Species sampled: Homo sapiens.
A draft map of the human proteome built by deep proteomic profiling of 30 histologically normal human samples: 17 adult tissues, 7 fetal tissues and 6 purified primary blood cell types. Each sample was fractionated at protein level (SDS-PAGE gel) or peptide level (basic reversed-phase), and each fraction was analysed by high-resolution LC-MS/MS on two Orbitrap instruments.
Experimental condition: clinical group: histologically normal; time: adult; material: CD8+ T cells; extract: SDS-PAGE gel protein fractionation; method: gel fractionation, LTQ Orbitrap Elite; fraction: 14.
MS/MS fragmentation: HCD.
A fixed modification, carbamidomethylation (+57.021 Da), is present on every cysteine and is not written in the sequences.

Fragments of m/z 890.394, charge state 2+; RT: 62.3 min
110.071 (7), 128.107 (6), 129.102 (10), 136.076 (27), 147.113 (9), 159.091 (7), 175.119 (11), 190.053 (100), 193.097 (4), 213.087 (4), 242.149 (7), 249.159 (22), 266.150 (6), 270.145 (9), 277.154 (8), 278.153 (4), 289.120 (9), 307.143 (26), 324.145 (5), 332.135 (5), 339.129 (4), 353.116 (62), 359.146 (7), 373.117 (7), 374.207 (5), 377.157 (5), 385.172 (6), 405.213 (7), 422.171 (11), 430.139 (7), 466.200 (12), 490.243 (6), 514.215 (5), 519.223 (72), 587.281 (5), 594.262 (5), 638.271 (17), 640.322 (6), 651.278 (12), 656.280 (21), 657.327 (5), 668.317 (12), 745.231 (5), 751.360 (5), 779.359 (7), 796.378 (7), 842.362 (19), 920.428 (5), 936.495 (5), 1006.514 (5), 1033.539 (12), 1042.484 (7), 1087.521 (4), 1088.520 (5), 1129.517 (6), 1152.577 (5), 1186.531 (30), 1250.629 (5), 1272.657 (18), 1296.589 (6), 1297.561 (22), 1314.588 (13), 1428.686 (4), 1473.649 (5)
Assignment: [Acetyl]-M[Oxidation]YLQGSTVWHPDCK
Confidence: 99%
Molecular formula: C78H114N20O24S2 | Protein match: Actin-binding LIM protein 1 (ABLIM1, O14639) | Taxon: Homo sapiens | Observed mass: 1778.773 Da | Residues the ladder does not order: T7-V8
Ion assignments:
110.07 immonium H
129.10 y1-H2O
136.08 immonium Y
147.11 y1
159.09 immonium W
190.05 b1
213.09 internal-PD
242.15 internal-LQ
249.16 internal-YL-CO
277.15 internal-YL
289.12 b2-CH4SO
307.14 y2
324.15 internal-WH
353.12 b2
373.12 internal-PDC
405.21 internal-YLQ
422.17 y3
466.20 b3
519.22 y4
587.28 b5-CH4SO
594.26 b4
638.27 y5-H2O
651.28 b5
656.28 y5
842.36 y6
1042.48 y8
1129.52 y9
1186.53 y10
1296.59 y11-H2O
1297.56 y11-NH3
1314.59 y11
1473.65 b12